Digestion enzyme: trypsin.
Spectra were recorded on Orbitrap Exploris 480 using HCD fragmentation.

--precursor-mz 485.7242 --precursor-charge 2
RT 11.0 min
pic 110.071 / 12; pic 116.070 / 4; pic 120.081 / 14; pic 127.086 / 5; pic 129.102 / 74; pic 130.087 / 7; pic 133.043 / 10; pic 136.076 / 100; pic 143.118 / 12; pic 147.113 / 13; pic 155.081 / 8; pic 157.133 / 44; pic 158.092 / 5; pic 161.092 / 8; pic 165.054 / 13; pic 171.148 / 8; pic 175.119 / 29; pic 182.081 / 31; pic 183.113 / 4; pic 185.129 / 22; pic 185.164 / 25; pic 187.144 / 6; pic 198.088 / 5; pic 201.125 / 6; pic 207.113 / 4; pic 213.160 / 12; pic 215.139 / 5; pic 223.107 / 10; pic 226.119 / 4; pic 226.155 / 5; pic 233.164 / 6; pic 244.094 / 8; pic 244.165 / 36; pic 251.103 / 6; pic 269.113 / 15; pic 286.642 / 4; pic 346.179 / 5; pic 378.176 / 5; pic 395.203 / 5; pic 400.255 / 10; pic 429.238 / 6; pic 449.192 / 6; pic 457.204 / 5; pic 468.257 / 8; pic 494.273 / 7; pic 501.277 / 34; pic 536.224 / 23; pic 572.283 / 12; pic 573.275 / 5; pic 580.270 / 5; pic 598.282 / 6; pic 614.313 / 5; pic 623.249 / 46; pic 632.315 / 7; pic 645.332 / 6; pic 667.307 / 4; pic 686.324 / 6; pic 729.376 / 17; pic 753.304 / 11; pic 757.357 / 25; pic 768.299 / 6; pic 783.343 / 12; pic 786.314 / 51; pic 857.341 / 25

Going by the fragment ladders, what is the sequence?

In neutral form, the 2+ precursor at m/z 485.7242 has a mass of 969.434 Da.

Start at 19.018 (water plus a proton) and follow the y series from the C-terminus:
y1 175.119: +156.101 = R
y3 449.192: +274.073 = possibly C(+57.02) + N
y4 536.224: +87.032 = S
y5 623.249: +87.025 = S
y6 786.314: +163.065 = Y
y7 857.341: +71.027 = A
From the final y ion to the whole peptide (MH+): 113.10 = L/I

The steps fix LAYSS(274.073 Da)R, where a mass stands for residues that they leave open. Each L may be isoleucine.

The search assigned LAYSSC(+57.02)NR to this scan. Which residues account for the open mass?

274.073 Da is C(+57.02)N, whose residues add up to 274.074.
The whole peptide comes to 969.434 Da, against 969.434 measured.

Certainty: 0.99
Fragment ions: 133.043 -> immonium C(cam), 136.076 -> immonium Y, 157.133 -> a2, 158.092 -> y1-NH3, 175.119 -> y1, 185.129 -> b2, 449.192 -> y3, 536.224 -> y4, 623.249 -> y5, 768.299 -> y6-H2O, 786.314 -> y6, 857.341 -> y7